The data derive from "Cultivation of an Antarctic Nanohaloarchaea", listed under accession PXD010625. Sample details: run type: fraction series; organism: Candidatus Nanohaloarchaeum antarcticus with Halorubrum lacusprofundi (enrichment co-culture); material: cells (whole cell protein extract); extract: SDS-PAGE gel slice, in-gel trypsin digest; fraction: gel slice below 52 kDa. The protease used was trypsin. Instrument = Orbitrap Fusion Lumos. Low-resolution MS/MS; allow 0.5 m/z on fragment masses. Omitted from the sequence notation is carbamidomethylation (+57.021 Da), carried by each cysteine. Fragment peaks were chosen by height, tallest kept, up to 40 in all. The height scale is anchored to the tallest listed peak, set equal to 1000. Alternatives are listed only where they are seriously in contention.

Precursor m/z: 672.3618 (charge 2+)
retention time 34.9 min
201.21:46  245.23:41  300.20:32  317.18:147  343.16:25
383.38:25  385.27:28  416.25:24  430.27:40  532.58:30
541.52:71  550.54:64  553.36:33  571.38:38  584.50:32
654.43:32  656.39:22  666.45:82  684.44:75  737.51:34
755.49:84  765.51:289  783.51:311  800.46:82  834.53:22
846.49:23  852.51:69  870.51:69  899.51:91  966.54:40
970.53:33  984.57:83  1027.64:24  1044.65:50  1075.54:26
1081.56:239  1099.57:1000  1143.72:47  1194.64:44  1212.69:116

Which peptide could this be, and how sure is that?
EAVDRLVSNDLL
Reliability: confident

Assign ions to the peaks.
b2 201.21, y2 245.23, b3 300.20, b5-H2O 553.36, b5 571.38, a6 656.39, b6-H2O 666.45, b6 684.44, y7-H2O or a7 755.49, b7-H2O 765.51, b7 783.51, b8-H2O 852.51, b8 870.51, b9-H2O 966.54, b9 984.57, y9-NH3 1027.64, y9 1044.65, b10-H2O 1081.56, b10 1099.57, y10 1143.72, b11-H2O 1194.64, b11 1212.69

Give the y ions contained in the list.
y2, y9 and y10.

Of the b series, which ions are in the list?
b2, b3, b5, b6, b7, b8, b9, b10 and b11.

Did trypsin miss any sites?
1 left uncut: after R5.

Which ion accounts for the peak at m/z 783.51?
m/z 783.51 is identified as b7, representing the first 7 residues (EAVDRLV), charge 1+.